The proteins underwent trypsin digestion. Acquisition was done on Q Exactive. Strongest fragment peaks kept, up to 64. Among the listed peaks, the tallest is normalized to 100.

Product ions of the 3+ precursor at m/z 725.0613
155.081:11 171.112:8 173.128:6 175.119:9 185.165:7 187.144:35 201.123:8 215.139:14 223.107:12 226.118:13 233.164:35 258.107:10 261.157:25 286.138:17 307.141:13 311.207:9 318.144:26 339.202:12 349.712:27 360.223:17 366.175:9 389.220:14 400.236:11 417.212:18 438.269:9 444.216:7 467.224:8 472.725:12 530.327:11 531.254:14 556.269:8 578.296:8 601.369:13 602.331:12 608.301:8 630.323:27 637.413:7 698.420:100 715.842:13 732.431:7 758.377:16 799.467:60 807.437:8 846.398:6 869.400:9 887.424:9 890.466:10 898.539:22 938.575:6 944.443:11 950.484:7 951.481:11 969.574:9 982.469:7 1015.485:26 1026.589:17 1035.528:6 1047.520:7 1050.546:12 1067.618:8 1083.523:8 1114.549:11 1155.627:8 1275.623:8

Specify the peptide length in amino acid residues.
Residues: 22.

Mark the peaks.
698.42 → y(7)
799.47 → y(8)
233.16 → a(2)
349.71 → y(7)(2+)
318.14 → int PGY
261.16 → b(2)
898.54 → y(9)
417.21 → int PGYV
1026.59 → y(11)
360.22 → y(3)
531.25 → int PGYVGG
226.12 → int PAG
601.37 → y(6)
339.20 → int PAGI
400.24 → y(8)(2+)
155.08 → int PG
530.33 → y(5)
258.11 → int QE
890.47 → b(9)
438.27 → int PAGIV
969.57 → y(10)
1155.63 → y(12)
201.12 → int VT
1275.62 → b(13)
578.30 → b(5)
171.11 → int AV
173.13 → int VT-CO

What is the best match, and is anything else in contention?
FLPGYVGGVQEGAVTPAGIVNK
Reliability: 99%

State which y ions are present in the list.
y3, y5, y6, y7, y8, y9, y10, y11 and y12.

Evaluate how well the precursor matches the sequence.
The deviation from the calculated m/z of 725.0599 is +1.9 ppm.

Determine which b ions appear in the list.
b2, b5, b9 and b13.

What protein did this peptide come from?
7-dehydrocholesterol reductase (DHCR7, A0A8C0PLQ7), residues 121 to 142.